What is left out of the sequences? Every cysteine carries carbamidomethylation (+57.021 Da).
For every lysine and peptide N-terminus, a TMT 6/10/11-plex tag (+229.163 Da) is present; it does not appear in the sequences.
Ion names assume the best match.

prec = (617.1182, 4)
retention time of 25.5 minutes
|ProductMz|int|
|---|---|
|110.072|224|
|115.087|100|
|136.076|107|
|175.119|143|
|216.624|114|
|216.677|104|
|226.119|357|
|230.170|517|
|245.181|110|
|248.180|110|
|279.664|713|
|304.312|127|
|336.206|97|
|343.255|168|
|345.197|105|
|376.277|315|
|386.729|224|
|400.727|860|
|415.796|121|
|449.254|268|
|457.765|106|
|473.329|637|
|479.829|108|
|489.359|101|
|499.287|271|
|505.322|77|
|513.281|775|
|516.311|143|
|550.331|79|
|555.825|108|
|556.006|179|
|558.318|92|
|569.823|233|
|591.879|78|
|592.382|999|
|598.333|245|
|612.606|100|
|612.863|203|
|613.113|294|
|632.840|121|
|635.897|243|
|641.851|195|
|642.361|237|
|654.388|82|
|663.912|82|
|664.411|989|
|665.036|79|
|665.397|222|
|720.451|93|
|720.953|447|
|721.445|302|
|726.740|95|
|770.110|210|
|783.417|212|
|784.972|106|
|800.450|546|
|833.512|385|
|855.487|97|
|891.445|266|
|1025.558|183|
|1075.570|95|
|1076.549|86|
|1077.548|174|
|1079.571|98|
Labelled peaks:
376.277,y1 +K
473.329,y2 +P
415.796,y3++ +K
479.829,y4++ +Q
592.382,y6++ +PQ
635.897,y7++ +S
664.411,y8++ +G
720.953,y9++ +L
784.972,y10++ +Q
833.512,y11++ +P
556.006,y11+++
558.318,b3 +RGD
279.664,b3++
336.206,b4++ +L
800.450,b5 +E
400.727,b5++
449.254,b6++ +P
1025.558,b7 +Q
513.281,b7++
569.823,b8++ +L
598.333,b9++ +G
641.851,b10++ +S
665.036,b14+++
654.388,b4-NH3
783.417,b5-NH3
632.840,b10-H2O++
612.606,precursor-H2O++++
612.863,precursor-NH3++++
226.119,internal PQ
230.170,whole tag
613.113,precursor-NH3++++ isotope
Call: RGDLEPQLGSPQQKPK (confidence 99%)
PTMs: only the fixed ones | Molecular formula: C100[13C]12H188N27[15N]3O31 | Precursor error: +2.7 ppm | Backbone bonds with an ion: 12 of 15 | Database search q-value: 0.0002 | Neutral mass: 2464.444 Da | Residues whose order the peaks leave open: R1-D3, P11-Q12

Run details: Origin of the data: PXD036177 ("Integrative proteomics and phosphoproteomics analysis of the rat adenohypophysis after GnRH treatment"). The material is from Rattus norvegicus. Conditions of this sample: material: adenohypophysis; multiplexed conditions: negative control and GnRH (gonadorelin) treated. Digested with trypsin. Acquisition details: instrument Q Exactive HF, fragmentation HCD.